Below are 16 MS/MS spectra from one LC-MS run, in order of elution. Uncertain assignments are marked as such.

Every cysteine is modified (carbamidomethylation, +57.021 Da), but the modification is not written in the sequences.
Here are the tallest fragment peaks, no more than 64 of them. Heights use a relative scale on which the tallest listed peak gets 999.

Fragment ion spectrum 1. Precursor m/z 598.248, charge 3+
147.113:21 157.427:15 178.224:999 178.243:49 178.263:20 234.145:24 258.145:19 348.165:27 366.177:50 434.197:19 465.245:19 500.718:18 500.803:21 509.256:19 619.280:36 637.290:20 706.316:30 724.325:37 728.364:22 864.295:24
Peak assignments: 366.18 [b3] | 724.33 [b7] | 619.28 [b6-H2O] | 706.32 [b7-H2O] | 348.17 [b3-H2O] | 234.15 [y2] | 147.11 [y1] | 637.29 [b6] | 465.25 [b4]
Assignment: EVHVGDSTNDNN(+0.98)M(+15.99)ESK [long shot]; else EVHVGDSTNDN(+0.98)NM(+15.99)ESK [long shot]; else EVHVGDSTN(+0.98)DNNM(+15.99)ESK [long shot]

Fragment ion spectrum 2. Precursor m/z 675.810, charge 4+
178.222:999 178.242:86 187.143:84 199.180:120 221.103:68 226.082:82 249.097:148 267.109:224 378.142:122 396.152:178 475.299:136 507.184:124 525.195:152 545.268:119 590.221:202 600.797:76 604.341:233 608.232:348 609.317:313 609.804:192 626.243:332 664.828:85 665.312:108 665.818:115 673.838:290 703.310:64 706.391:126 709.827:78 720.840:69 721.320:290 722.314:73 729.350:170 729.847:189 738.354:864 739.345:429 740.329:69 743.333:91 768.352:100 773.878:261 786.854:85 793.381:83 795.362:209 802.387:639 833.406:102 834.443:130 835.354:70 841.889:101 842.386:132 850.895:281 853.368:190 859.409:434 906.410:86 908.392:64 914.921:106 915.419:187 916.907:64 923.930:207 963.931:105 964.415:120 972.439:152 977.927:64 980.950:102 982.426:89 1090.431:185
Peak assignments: 738.35 [y12 2+] | 802.39 [y14 2+] | 859.41 [y15 2+] | 608.23 [b5-H2O] | 626.24 [b5] | 609.32 [y10 2+] | 721.32 [b6-H2O] | 673.84 [y11 2+] | 850.90 [y15-NH3 2+] | 773.88 [y13 2+] | 604.34 [y5] | 267.11 [b2] | 923.93 [y16 2+] | 853.37 [b7] | 729.85 [y12-NH3 2+] | 915.42 [y16-NH3 2+] | 396.15 [b3] | 729.35 [y12-H2O 2+] | 972.44 [y17-NH3 2+] | 525.20 [b4] | 249.10 [b2-H2O] | 475.30 [y4] | 507.18 [b4-H2O] | 378.14 [b3-H2O] | 914.92 [y16-H2O 2+] | 833.41 [y7] | 980.95 [y17 2+] | 664.83 [y11-H2O 2+] | 793.38 [y14-H2O 2+] | 600.80 [y10-NH3 2+] | 835.35 [b7-H2O]
Assignment: EHEETLNENGAEEIRDNDETARK with an M+1 precursor [near certain]
Explained intensity: 60%
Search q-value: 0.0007

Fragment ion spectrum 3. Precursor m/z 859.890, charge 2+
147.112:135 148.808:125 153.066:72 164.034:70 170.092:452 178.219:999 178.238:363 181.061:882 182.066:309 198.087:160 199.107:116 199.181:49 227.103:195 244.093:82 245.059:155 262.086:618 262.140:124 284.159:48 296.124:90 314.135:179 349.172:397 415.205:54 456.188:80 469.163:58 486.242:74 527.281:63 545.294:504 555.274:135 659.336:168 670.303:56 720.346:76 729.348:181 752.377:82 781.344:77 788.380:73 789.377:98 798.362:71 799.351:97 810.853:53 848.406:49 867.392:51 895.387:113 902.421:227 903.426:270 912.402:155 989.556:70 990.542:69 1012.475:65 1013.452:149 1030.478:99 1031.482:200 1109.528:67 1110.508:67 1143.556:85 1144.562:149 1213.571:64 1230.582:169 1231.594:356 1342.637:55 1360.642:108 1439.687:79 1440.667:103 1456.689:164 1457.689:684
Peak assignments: 1457.69 [y13 iso1] | 262.09 [b2] | 545.29 [y5] | 349.17 [y3] | 903.43 [y8 iso1] | 902.42 [y8] | 1031.48 [y9 iso1] | 314.14 [int PES] | 659.34 [y6] | 1456.69 [y13] | 198.09 [b2-CH4SO] | 245.06 [b2-NH3] | 1144.56 [y10 iso1] | 1013.45 [y9-NH3] | 555.27 [int PESLQ] | 147.11 [y1] | 262.14 [y2] | 1030.48 [y9] | 789.38 [y7 iso1] | 296.12 [int PES-H2O] | 1143.56 [y10] | 788.38 [y7] | 1012.48 [y9-H2O] | 1213.57 [y11-NH3] | 527.28 [y5-H2O] | 284.16 [int PVS]
Assignment: NM(+15.99)PESLQNENPVSDK with an M+1 precursor [near certain]
Explained intensity: 45%
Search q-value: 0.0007

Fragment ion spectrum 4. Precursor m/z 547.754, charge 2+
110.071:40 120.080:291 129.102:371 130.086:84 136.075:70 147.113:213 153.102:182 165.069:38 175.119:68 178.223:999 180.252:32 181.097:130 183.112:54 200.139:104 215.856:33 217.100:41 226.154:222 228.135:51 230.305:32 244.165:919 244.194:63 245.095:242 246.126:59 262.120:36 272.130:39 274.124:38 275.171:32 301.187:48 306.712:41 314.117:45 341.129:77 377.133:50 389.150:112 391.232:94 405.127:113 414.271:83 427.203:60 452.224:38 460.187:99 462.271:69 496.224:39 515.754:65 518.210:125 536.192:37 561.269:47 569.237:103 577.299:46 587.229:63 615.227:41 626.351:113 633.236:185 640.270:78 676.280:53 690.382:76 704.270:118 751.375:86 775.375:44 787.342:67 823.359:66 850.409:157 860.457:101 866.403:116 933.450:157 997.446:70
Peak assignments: 244.17 [y2] | 129.10 [y1-H2O] | 120.08 [imm. F] | 245.10 [b2] | 226.15 [y2-H2O] | 147.11 [y1] | 633.24 [b5] | 933.45 [y8-CH4SO] | 850.41 [y7] | 181.10 [b2-CH4SO] | 518.21 [b4] | 704.27 [b6] | 405.13 [b3] | 389.15 [int CLD] | 569.24 [b5-CH4SO] | 460.19 [int CLDA] | 391.23 [y3] | 130.09 [y1-NH3] | 341.13 [b3-CH4SO] | 690.38 [y6] | 997.45 [y8] | 462.27 [y4] | 787.34 [b7-CH4SO] | 515.75 [parent-CH4SO 2+] | 676.28 [a6] | 377.13 [a3] | 577.30 [y5] | 217.10 [a2] | 615.23 [b5-H2O]
Assignment: PM(+15.99)CLDAFPK [near certain]
Explained intensity: 59%
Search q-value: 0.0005
Taxon: Schistosoma japonicum

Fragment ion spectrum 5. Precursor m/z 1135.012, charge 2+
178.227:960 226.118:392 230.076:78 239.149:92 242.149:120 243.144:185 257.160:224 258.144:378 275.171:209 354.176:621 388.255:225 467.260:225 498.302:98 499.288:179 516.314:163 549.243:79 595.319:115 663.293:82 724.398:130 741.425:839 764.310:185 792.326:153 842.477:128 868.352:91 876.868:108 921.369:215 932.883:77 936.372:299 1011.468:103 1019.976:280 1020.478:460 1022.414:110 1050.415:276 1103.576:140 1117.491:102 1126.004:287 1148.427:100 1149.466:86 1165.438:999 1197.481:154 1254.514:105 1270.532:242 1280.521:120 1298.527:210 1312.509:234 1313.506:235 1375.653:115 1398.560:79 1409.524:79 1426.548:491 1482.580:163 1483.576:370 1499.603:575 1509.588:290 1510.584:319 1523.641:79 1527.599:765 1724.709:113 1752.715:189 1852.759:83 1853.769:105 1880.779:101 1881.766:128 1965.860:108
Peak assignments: 1165.44 [b9] | 741.43 [y6] | 1527.60 [b12] | 354.18 [int PQQ] | 1499.60 [a12] | 1426.55 [b11] | 1020.48 [y16 2+ iso1] | 226.12 [int PQ] | 258.14 [y2-NH3] | 1510.58 [b12-NH3] | 1509.59 [b12-H2O] | 1126.00 [parent-NH3 2+] | 1019.98 [y16 2+] | 1050.42 [b8] | 1313.51 [b10 iso1] | 1312.51 [b10] | 388.26 [y3] | 467.26 [int PQQL] | 257.16 [y2-H2O] | 921.37 [b7] | 275.17 [y2] | 1752.72 [b14] | 764.31 [b12 2+] | 499.29 [y4-NH3] | 516.31 [y4] | 792.33 [b6] | 1103.58 [y9] | 724.40 [y6-NH3] | 842.48 [y7] | 242.15 [int QL] | 595.32 [int PQQLQ] | 1724.71 [a14] | 1022.41 [a8] | 876.87 [b14 2+] | 1011.47 [y16-NH3 2+] | 1880.78 [b15] | 1148.43 [b9-NH3] | 498.30 [y4-H2O] | 868.35 [b14-NH3 2+] | 663.29 [b5] | 1398.56 [a11] | 1409.52 [b11-NH3] | 549.24 [b4] | 230.08 [b2]
Assignment: NDYRNEEEDFNTPQQLQK with an M+1 precursor [near certain]
Explained intensity: 75%
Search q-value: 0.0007

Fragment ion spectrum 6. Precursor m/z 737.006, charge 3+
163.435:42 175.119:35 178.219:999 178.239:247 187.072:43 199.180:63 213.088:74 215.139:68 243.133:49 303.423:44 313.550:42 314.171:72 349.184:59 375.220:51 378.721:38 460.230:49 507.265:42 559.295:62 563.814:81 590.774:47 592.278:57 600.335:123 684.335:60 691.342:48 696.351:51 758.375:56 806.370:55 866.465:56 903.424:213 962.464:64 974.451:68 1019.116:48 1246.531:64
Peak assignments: 903.42 [y7] | 974.45 [y8] | 962.46 [b10] | 349.18 [y2] | 592.28 [y4] | 758.38 [b8] | 806.37 [y6] | 691.34 [y5]
Assignment: KPGSGTTEFGSGEAPDVENW(+15.99)K [toss-up]

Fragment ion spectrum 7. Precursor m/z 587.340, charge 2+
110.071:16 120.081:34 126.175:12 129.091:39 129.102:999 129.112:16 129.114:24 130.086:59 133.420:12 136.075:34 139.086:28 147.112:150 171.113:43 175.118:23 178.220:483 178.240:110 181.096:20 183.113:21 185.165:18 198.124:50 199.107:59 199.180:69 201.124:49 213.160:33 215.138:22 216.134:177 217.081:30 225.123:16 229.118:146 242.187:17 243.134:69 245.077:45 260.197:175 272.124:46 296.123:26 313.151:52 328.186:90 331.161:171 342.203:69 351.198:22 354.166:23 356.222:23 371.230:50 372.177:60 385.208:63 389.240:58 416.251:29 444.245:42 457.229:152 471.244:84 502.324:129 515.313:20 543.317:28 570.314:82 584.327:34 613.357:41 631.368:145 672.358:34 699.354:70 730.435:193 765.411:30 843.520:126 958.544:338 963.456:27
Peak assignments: 129.10 [y1-H2O] | 958.54 [y8] | 730.44 [y6] | 216.13 [b2] | 260.20 [y2] | 331.16 [b3] | 457.23 [int DIVE] | 147.11 [y1] | 631.37 [y5] | 502.32 [y4] | 843.52 [y7] | 328.19 [int DIV] | 471.24 [int VELE] | 342.20 [int IVE] | 372.18 [int ELE] | 130.09 [y1-NH3] | 199.11 [b2-NH3] | 389.24 [y3] | 313.15 [b3-H2O] | 198.12 [b2-H2O] | 371.23 [y3-H2O] | 444.25 [b4] | 613.36 [y5-H2O] | 672.36 [b6] | 416.25 [a4] | 543.32 [b5] | 354.17 [int ELE-H2O] | 242.19 [y2-H2O]
Assignment: SKDIVELELK [near certain]
Explained intensity: 66%
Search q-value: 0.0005

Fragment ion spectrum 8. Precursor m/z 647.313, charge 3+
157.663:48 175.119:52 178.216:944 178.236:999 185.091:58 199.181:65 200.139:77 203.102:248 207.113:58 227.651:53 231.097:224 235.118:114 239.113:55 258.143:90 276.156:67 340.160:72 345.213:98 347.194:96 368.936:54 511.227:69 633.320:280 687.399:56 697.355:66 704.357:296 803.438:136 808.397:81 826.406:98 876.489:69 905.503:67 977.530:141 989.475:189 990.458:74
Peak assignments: 704.36 [y7] | 633.32 [y6] | 203.10 [a2] | 231.10 [b2] | 989.48 [b8] | 803.44 [y8] | 826.41 [b7] | 347.19 [y3] | 258.14 [y2-H2O] | 808.40 [b7-H2O] | 511.23 [int EFPH] | 276.16 [y2]
Assignment: TEFPHTLYM(+15.99)VAGTQAEK with an M+1 precursor [near certain]
Explained intensity: 37%
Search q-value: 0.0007

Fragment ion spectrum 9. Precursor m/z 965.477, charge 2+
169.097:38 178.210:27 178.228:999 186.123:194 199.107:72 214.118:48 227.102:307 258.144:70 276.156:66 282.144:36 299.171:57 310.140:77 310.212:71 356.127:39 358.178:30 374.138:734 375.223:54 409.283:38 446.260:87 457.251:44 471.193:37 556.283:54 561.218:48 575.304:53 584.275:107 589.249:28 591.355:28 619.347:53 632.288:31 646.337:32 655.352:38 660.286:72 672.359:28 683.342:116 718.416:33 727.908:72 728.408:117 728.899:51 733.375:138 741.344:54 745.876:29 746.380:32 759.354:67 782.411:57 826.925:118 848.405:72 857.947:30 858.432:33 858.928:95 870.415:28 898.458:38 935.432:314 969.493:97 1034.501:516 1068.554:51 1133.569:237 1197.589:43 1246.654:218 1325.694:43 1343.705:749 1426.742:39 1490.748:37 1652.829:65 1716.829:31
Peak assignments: 1343.71 [y13] | 374.14 [int PEM(+15.99)] | 1034.50 [y10] | 935.43 [y9] | 227.10 [int PE] | 1133.57 [y11] | 1246.65 [y12] | 186.12 [a2] | 733.38 [y7] | 826.93 [y16-CH4SO 2+] | 683.34 [int PEM(+15.99)PLV] | 584.28 [int PEM(+15.99)PL] | 858.93 [y16 2+] | 446.26 [y4] | 199.11 [int PE-CO] | 848.41 [y8] | 310.21 [int PLV] | 258.14 [y2-H2O] | 276.16 [y2] | 1652.83 [y16-CH4SO] | 375.22 [y3] | 575.30 [y5] | 214.12 [b2] | 457.25 [int M(+15.99)PLV] | 1325.69 [y13-H2O] | 1197.59 [b11] | 1426.74 [y14-CH4SO] | 356.13 [int PEM(+15.99)-H2O] | 409.28 [int PLVV] | 471.19 [int PEM(+15.99)P] | 1490.75 [y14] | 746.38 [y14 2+ iso1] | 646.34 [y6] | 1716.83 [y16] | 358.18 [int M(+15.99)PL] | 745.88 [y14 2+] | 672.36 [y13 2+]
Assignment: NVPEM(+15.99)PLVVSDSAEAVEK [near certain]
Explained intensity: 68%
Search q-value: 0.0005

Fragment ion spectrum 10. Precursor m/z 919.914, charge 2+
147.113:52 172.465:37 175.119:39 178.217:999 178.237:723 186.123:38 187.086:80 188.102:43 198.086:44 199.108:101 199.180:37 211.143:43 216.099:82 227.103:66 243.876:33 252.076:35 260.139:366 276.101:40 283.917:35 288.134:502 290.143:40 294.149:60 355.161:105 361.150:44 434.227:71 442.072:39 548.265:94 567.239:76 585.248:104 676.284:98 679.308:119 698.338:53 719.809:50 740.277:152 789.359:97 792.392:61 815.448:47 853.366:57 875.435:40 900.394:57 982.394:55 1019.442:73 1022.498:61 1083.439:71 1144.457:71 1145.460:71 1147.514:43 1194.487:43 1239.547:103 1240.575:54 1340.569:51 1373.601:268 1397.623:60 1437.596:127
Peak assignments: 288.13 [b2] | 260.14 [a2] | 1373.60 [y12-CH4SO] | 740.28 [y6] | 1437.60 [y12] | 355.16 [int PEQ] | 585.25 [int PEQTE] | 789.36 [y7-CH4SO] | 1083.44 [y9] | 294.15 [y2] | 853.37 [y7] | 982.39 [y8] | 698.34 [int PEQTEI] | 147.11 [y1] | 1340.57 [y11] | 1147.51 [y10-CH4SO] | 1194.49 [y10-NH3]
Assignment: TWLPEQTEISDEDM(+15.99)K with an M+1 precursor [near certain]
Explained intensity: 37%
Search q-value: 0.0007

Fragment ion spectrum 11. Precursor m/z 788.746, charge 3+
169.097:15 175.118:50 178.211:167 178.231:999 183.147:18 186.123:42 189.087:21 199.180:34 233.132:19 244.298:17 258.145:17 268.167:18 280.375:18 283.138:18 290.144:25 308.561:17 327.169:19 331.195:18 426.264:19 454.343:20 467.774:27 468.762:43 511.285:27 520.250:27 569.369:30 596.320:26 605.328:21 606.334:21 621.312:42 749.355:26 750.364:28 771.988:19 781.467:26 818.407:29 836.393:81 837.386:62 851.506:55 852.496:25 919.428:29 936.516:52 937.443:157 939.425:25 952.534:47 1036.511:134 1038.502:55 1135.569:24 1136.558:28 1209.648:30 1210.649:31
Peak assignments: 937.44 [y8] | 1036.51 [y9] | 836.39 [y7] | 851.51 [b8] | 175.12 [y1] | 952.53 [b9] | 621.31 [y5] | 1210.65 [b12-NH3] | 1209.65 [b12-H2O] | 569.37 [b5] | 919.43 [y8-H2O] | 750.36 [y6 iso1] | 511.29 [b10-H2O 2+] | 467.77 [b9-H2O 2+] | 520.25 [y4] | 749.36 [y6] | 290.14 [y2] | 1135.57 [y10] | 605.33 [b12-H2O 2+] | 454.34 [b4] | 283.14 [int PNA]
Assignment: KLIVDPNATSTSVVTSQTMVDR with an M+2 precursor [near certain]
Explained intensity: 33%
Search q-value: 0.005

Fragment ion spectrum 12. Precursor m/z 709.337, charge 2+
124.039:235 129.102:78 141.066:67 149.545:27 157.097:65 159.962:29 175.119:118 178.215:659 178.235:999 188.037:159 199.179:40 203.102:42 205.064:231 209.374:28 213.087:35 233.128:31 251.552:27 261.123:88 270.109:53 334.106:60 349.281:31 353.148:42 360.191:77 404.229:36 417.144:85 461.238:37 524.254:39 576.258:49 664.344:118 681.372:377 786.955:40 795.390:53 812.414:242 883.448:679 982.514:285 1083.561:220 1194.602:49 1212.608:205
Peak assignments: 883.45 [y7] | 681.37 [y5] | 982.51 [y8] | 812.41 [y6] | 205.06 [b2] | 1083.56 [y9] | 1212.61 [y10] | 175.12 [y1] | 664.34 [y5-NH3] | 261.12 [int PY] | 417.14 [b4-H2O] | 360.19 [int PYV] | 141.07 [b2-CH4SO] | 334.11 [b3] | 270.11 [b3-CH4SO] | 795.39 [y6-NH3] | 1194.60 [y10-H2O] | 404.23 [y3-NH3] | 233.13 [int PY-CO]
Assignment: GM(+15.99)ETVAMPYVFR with an M+1 precursor [near certain]
Explained intensity: 54%
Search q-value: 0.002

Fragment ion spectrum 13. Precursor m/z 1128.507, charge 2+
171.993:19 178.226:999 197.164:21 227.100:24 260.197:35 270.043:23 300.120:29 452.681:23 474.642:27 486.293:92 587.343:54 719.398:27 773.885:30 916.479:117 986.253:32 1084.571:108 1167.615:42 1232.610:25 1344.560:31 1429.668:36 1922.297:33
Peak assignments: 916.48 [y8] | 1084.57 [y10] | 486.29 [y4] | 587.34 [y5] | 1167.62 [y11-CH4SO] | 260.20 [y2] | 300.12 [b3-H2O]
Assignment: DTTGSNWFDM(+15.99)PAPTMTPELK with an M+1 precursor [likely]; else DTTGSNW(+15.99)FDMPAPTMTPELK with an M+1 precursor [long shot]

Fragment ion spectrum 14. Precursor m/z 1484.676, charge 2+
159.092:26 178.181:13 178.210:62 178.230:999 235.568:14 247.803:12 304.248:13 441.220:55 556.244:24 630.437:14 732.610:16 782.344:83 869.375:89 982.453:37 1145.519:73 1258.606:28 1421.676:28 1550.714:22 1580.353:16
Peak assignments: 869.38 [y7] | 782.34 [y6] | 1145.52 [y9] | 441.22 [y3] | 982.45 [y8] | 1421.68 [y11] | 1258.61 [y10] | 159.09 [imm. W] | 556.24 [y4]
Assignment: VGWSDEISPENGFQYIYLSPEDHER with an M+1 precursor [very likely]
Explained intensity: 27%
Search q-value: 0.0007

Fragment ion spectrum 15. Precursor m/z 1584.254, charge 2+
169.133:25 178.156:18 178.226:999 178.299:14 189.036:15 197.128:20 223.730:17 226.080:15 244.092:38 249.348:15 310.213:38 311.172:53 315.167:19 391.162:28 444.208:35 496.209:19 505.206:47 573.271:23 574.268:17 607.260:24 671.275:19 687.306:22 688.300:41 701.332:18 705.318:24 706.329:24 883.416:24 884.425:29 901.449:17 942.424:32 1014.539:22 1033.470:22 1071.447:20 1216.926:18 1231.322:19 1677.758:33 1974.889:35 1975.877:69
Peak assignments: 1975.88 [y18-CH4SO iso1] | 688.30 [b6-NH3] | 1974.89 [y18-CH4SO] | 444.21 [b4] | 884.43 [b8-NH3] | 883.42 [b8-H2O] | 607.26 [y5] | 705.32 [b6] | 573.27 [b5-H2O] | 1033.47 [y9-CH4SO] | 687.31 [b6-H2O] | 1014.54 [b9] | 315.17 [b3] | 901.45 [b8]
Assignment: TVNEFNPVIIPSNGPLNFDETM(+15.99)IEDESK with an M+2 precursor [toss-up]

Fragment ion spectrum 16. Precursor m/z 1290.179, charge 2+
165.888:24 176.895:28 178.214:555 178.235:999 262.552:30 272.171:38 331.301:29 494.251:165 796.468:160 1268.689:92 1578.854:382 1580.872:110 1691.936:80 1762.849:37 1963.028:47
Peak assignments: 1578.85 [y16] | 796.47 [y8] | 1268.69 [y13] | 1691.94 [y17] | 272.17 [y2]
Assignment: DGLGSSVGDVLPNVGSSLQPGGSLLPR with an M+1 precursor [toss-up]

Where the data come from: This sample is of Arabidopsis thaliana origin. Conditions of this sample: strain: Col-0; method: IP-MS, 140 min gradient, Orbitrap. Cleaved with trypsin. Precursors were fragmented using HCD.